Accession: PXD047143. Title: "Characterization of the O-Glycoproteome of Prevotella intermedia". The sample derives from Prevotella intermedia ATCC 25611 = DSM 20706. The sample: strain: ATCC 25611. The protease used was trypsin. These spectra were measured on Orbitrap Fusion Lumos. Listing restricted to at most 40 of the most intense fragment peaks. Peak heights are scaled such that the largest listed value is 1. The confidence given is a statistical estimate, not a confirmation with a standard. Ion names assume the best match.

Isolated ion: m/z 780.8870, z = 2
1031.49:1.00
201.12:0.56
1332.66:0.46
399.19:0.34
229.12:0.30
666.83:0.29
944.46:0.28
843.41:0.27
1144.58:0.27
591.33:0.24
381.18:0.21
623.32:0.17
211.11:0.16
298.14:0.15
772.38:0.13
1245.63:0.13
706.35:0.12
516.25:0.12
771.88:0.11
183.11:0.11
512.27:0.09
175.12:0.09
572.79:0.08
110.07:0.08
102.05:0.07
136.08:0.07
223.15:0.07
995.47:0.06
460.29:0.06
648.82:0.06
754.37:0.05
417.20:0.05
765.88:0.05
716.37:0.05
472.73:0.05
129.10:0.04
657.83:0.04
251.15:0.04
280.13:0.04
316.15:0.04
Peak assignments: 175.12 is y1 +R, 460.29 is y4 +ATL, 591.33 is y5 +M, 706.35 is y6 +D, 843.41 is y7 +H, 944.46 is y8 +T, 472.73 is y8++, 1031.49 is y9 +S, 516.25 is y9++, 1144.58 is y10 +I, 572.79 is y10++, 1245.63 is y11 +T, 623.32 is y11++, 1332.66 is y12 +S, 666.83 is y12++, 716.37 is y13++ +V, 229.12 is b2 +[Acetyl]-SV, 316.15 is b3 +S, 417.20 is b4 +T, 657.83 is y12-H2O++, 211.11 is b2-H2O, 298.14 is b3-H2O, 399.19 is b4-H2O, 512.27 is b5-H2O, 102.05 is a1, 201.12 is a2, 771.88 is parent-H2O++, 110.07 is H immonium, 772.38 is parent-H2O++ iso1
Possible identities:
- [Acetyl]-SVSTISTHDMATLR 80%
Observed mass: 1559.759 Da